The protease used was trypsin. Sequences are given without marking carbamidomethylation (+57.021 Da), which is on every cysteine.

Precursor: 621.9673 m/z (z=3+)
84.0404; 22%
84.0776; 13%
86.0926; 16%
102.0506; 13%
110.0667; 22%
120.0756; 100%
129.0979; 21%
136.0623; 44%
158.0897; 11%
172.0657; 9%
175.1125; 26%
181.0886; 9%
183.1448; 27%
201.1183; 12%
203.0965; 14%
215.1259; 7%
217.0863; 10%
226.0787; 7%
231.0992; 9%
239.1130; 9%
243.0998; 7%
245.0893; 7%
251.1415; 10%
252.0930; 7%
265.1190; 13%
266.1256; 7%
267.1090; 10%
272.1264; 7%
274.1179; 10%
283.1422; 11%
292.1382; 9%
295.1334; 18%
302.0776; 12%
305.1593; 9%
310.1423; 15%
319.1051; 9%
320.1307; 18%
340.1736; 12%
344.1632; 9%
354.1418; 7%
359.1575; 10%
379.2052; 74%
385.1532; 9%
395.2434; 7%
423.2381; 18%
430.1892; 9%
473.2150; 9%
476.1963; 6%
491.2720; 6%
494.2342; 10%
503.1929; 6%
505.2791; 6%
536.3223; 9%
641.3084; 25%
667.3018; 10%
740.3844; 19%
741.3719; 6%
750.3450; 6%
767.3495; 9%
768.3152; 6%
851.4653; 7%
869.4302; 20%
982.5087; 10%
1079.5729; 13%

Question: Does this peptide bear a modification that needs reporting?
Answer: The answer is no.

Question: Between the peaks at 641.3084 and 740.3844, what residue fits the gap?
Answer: Spacing 99.0760 -> valine (V), residue mass 99.0684.

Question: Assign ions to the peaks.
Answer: {"y1": 175.1125, "y3": 379.2052, "y4": 494.2342, "y5": 641.3084, "y6": 740.3844, "y7": 869.4302, "y8": 982.5087, "y9": 1079.5729, "b2": 231.0992, "b3": 359.1575, "b4": 473.2150, "y1-NH3": 158.0897, "y2-NH3": 305.1593, "y4-NH3²⁺": 239.1130, "b8-H2O": 767.3495, "b8-NH3": 768.3152, "a2": 203.0965, "internal-FDG": 320.1307}

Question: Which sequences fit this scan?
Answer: TEQNPGGTPIEVFDGFR
Confidence: 0.99

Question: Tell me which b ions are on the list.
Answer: b2, b3 and b4.

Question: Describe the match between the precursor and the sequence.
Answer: Theory gives m/z 621.9672; the error is then +0.1 ppm.

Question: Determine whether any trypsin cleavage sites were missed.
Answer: Missed sites: 0.

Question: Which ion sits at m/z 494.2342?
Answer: The signal at m/z 494.2342 corresponds to y4, namely the last 4 residues (DGFR), charge 1+.